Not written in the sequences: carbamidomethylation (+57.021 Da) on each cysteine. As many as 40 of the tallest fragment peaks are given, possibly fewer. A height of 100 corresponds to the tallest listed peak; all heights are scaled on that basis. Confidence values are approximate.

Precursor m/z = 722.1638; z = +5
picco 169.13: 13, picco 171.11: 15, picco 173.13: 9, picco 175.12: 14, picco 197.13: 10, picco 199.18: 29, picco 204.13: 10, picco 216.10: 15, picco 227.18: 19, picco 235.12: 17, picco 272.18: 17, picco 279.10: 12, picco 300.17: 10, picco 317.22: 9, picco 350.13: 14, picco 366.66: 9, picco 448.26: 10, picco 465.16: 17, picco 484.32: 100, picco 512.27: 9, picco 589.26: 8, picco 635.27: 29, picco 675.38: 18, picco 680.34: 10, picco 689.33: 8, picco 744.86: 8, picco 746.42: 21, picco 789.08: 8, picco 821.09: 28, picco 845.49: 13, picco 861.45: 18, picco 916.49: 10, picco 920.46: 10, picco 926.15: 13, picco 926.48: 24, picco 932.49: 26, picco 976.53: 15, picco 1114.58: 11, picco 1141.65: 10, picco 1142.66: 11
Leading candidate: VAYDADPVSLDPHEQLSGGTLQLSHMVFDPLVR
Match confidence: probable
PTMs: none
Intensity explained: 50%
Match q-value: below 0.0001
Protein match: Oligopeptide/dipeptide ABC transporter, periplasmic substrate-binding protein (SPO3774, Q5LLZ1)
Position in protein: 30-62
Protein's organism: Ruegeria pomeroyi
Stretches of unproven order: V1-A2, Y3-D6, P7-V8, S9-D11, P12-H25, F28-D29, P30-V32
Ions assigned:
picco 169.13: 13 (?), picco 171.11: 15 (b(2)), picco 173.13: 9 (?), picco 175.12: 14 (y(1)), picco 197.13: 10 (?), picco 199.18: 29 (?), picco 204.13: 10 (?), picco 216.10: 15 (GGT internal), picco 227.18: 19 (?), picco 235.12: 17 (?), picco 272.18: 17 (?), picco 279.10: 12 (?), picco 300.17: 10 (?), picco 317.22: 9 (?), picco 350.13: 14 (AYD internal), picco 366.66: 9 (?), picco 448.26: 10 (?), picco 465.16: 17 (YDAD internal), picco 484.32: 100 (y(4)), picco 512.27: 9 (PVSLD internal), picco 589.26: 8 (?), picco 635.27: 29 (b(6)), picco 675.38: 18 (?), picco 680.34: 10 (?), picco 689.33: 8 (?), picco 744.86: 8 (?), picco 746.42: 21 (y(6)), picco 789.08: 8 (?), picco 821.09: 28 (y(22) 3+), picco 845.49: 13 (y(7)), picco 861.45: 18 (?), picco 916.49: 10 (?), picco 920.46: 10 (?), picco 926.15: 13 (y(25) 3+), picco 926.48: 24 (y(25) 3+ M+1), picco 932.49: 26 (?), picco 976.53: 15 (y(8)), picco 1114.58: 11 (?), picco 1141.65: 10 (?), picco 1142.66: 11 (?)
Probably mixed in: ILEGFKPEYESTVSQQLADAGAVMLGK [z=4] - y(2) 204.13, b(2) 227.18, y(3) 317.22, y(4) 448.26, y(7) 675.38, y(9) 861.45, y(10) 932.49

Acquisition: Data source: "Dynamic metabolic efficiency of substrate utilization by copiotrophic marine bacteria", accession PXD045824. Species in the dataset: Alteromonas macleodii and Ruegeria pomeroyi DSS-3. The peptides result from digestion with trypsin. Measured on Orbitrap Fusion.